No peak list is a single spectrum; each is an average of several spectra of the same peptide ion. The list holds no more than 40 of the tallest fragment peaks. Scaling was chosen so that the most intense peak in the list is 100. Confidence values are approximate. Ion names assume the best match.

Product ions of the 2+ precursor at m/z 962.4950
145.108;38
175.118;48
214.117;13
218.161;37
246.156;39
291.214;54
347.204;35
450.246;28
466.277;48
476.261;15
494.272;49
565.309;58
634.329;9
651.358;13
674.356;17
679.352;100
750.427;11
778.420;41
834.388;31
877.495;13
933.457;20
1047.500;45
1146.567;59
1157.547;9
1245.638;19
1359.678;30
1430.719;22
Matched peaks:
175.118	y1 +R
674.356	y6
834.388	y7 +C[Carbamidomethyl]
933.457	y8 +V
1047.500	y9 +N
1146.567	y10 +V
1245.638	y11 +V
1359.678	y12 +N
1430.719	y13 +A
246.156	b1 +[iTRAQ4plex]-T
347.204	b2 +T
494.272	b3 +F
565.309	b4 +A
679.352	b5 +N
778.420	b6 +V
877.495	b7 +V
476.261	b3-H2O
218.161	a1
466.277	a3
651.358	a5
750.427	a6
214.117	int NV
145.108	cleaved tag
Matches:
1. [iTRAQ4plex]-TTFANVVNVC[Carbamidomethyl]GNQSIR (prob. 99%)
Calculated monoisotopic mass: 1922.9754 Da
Share of listed intensity explained: 89%

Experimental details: The sample material stems from Plasmodium falciparum. MS2 fragmentation method: HCD.